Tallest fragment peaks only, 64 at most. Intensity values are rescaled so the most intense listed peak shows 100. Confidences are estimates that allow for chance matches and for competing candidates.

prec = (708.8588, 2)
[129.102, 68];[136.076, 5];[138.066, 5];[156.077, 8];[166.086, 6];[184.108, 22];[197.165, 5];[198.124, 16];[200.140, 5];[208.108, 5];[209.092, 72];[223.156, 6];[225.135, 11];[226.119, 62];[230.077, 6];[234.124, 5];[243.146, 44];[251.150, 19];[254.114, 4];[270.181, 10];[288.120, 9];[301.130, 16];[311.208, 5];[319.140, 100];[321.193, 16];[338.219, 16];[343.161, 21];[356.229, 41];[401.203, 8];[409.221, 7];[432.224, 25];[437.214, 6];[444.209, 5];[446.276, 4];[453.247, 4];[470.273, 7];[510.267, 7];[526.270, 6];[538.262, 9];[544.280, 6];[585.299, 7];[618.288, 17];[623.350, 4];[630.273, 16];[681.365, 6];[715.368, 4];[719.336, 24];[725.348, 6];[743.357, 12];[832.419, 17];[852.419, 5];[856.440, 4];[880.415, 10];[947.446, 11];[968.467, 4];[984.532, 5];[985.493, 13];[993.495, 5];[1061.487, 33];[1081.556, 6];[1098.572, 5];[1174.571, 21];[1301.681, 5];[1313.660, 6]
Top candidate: NKINDITGELHY
Certainty: confident, 99%
PTMs: none
Molecular formula: C62H97N17O21
Calculated monoisotopic mass: 1415.7045 Da
Error: -1.0 ppm
Share of listed intensity explained: 60%
Bonds covered: 8 of 11
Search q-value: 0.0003
Residues whose order the peaks leave open: N1-K2, G8-E9, H11-Y12
Annotated peaks: 319.140 = y2+, 226.119 = b2-NH3+, 243.146 = b2+, 356.229 = b3+, 1061.487 = y9+, 432.224 = y3+, 719.336 = y6+, 1174.571 = y10+, 343.161 = int. IND, 251.150 = int. LH, 832.419 = y7+, 618.288 = y5+, 338.219 = b3-H2O+, 301.130 = y2-H2O+, 985.493 = b9+, 947.446 = y8+, 225.135 = b2-H2O+, 288.120 = int. TGE, 401.203 = int. ITGE, 585.299 = b5+, 470.273 = b4+, 230.077 = int. ND, 437.214 = int. GELH, 223.156 = int. LH-CO, 1081.556 = b10-NH3+, 1098.572 = b10+, 444.209 = int. NDIT, 136.076 = imm Y, 968.467 = b9-NH3+, 453.247 = b4-NH3+

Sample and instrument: The sample was taken from Caenorhabditis elegans. Recorded for this sample: strain: syp-4::ha(ie29); gfp::cosa-1(meIs8); genotype: HA-tagged SYP-4, GFP-tagged COSA-1; material: meiotic nuclei from germline; time: young adult (48 hours after L1); medium: peptone-enriched nematode growth medium with E. coli OP50; treatment: bait: anti-HA antibody (SYP-4::HA); extract: anti-HA immunoprecipitation, in-gel digestion. Digestion protease: chymotrypsin.